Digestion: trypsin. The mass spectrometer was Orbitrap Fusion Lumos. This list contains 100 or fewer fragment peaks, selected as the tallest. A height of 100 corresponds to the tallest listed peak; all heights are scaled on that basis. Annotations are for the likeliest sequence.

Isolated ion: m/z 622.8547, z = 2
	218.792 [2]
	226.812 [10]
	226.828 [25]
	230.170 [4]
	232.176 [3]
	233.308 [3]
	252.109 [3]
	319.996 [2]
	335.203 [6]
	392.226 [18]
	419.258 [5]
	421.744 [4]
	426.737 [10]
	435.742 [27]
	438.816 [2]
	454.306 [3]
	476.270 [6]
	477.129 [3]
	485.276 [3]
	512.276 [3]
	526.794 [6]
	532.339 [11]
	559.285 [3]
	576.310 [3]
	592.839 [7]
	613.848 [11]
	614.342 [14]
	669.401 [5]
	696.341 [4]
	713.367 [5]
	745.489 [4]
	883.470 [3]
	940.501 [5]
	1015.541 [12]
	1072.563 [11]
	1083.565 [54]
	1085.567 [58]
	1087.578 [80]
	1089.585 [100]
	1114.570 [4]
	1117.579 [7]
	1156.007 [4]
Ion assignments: y5 at 576.310; y6 +H at 713.367; y8 +GI at 883.470; b2 +(+304.21)-GG at 419.258; b3 +I at 532.339; b4 +H at 669.401; b4^2+ at 335.203; b5^2+ +N at 392.226; b6^2+ +S at 435.742; b7^2+ +V at 485.276; y5-NH3 at 559.285; y6-NH3 at 696.341; b6-H2O^2+ at 426.737; b7-H2O^2+ at 476.270; b8-H2O^2+ at 526.794; precursor-H2O^2+ at 613.848; precursor-NH3^2+ at 614.342
Best candidate: (+304.21)-GGIHNSVTR (very strong)
Modified residues: a TMTpro tag on the N-terminus
Monoisotopic mass: 1243.6958 Da
Precursor error: -0.7 ppm
Bond coverage: 7 of 8
Order not shown by the fragments: T8-R9